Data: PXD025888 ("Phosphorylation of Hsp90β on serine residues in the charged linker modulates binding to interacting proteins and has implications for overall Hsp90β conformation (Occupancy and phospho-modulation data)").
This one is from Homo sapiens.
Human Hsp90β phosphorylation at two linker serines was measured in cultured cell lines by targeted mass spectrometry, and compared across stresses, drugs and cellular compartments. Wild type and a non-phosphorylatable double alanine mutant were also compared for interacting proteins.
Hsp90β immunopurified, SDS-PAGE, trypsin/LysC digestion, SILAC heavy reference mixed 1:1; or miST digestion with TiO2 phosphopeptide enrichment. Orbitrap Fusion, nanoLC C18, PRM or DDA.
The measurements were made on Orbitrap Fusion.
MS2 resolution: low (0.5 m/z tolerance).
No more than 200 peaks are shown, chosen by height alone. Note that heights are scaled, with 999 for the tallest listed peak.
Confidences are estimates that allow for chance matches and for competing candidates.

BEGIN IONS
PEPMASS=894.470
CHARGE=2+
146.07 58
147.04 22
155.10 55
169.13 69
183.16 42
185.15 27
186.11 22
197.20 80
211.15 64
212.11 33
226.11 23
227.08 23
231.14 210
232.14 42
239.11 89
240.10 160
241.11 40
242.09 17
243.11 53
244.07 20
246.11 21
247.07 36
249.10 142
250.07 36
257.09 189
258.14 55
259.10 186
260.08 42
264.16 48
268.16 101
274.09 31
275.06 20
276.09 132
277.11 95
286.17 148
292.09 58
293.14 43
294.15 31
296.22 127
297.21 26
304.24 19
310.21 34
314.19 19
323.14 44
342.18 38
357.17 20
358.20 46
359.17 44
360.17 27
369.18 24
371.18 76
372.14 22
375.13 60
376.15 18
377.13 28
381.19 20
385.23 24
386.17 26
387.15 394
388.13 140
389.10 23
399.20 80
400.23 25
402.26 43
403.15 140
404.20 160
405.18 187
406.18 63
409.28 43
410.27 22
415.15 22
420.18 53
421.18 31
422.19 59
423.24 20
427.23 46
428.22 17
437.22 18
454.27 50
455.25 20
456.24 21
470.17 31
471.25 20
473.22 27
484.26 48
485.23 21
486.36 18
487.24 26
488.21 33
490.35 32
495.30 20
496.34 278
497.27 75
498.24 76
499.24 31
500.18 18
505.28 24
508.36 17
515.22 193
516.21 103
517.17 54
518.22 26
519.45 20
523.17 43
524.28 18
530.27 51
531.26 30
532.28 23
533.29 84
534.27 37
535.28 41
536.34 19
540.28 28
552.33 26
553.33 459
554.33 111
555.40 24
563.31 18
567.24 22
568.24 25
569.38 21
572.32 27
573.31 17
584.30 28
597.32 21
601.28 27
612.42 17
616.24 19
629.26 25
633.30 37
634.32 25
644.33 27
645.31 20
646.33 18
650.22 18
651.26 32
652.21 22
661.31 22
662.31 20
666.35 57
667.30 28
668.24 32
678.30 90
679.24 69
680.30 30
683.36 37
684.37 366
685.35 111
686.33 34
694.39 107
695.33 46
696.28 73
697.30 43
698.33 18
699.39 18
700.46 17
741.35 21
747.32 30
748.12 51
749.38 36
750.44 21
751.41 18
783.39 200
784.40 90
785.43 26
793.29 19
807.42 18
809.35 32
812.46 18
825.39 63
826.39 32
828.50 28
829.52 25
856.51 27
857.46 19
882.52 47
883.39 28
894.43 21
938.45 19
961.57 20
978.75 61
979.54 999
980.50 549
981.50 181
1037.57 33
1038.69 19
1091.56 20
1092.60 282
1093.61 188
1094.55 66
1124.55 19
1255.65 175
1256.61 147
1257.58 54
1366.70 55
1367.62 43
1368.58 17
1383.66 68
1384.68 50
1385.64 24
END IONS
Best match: EFQQYLPVVMGPLMK[+8.0142], probability 0.99
Calculated monoisotopic mass: 1786.9241 Da | Explained intensity: 50% | Cleavages seen: 13 of 14 | Neutral mass: 1786.925 Da
Annotated peaks:
m/z 155.10: y1 +K[+8.0142]
m/z 286.17: y2 +M
m/z 399.20: y3 +L
m/z 496.34: y4 +P
m/z 553.33: y5 +G
m/z 684.37: y6 +M
m/z 783.39: y7 +V
m/z 882.52: y8 +V
m/z 979.54: y9 +P
m/z 1092.60: y10 +L
m/z 1255.65: y11 +Y
m/z 277.11: b2 +EF
m/z 405.18: b3 +Q
m/z 533.29: b4 +Q
m/z 696.28: b5 +Y
m/z 809.35: b6 +L
m/z 268.16: y2-H2O
m/z 535.28: y5-H2O
m/z 666.35: y6-H2O
m/z 1366.70: y12-NH3
m/z 259.10: b2-H2O
m/z 387.15: b3-H2O
m/z 515.22: b4-H2O
m/z 678.30: b5-H2O
m/z 249.10: a2
m/z 505.28: a4
m/z 400.23: y3 isotope
m/z 406.18: b3 isotope
m/z 497.27: y4 isotope
m/z 534.27: b4 isotope
m/z 554.33: y5 isotope
m/z 685.35: y6 isotope
m/z 697.30: b5 isotope
m/z 784.40: y7 isotope
m/z 883.39: y8 isotope
m/z 980.50: y9 isotope
m/z 1093.61: y10 isotope
m/z 1256.61: y11 isotope
m/z 1367.62: y12-NH3 isotope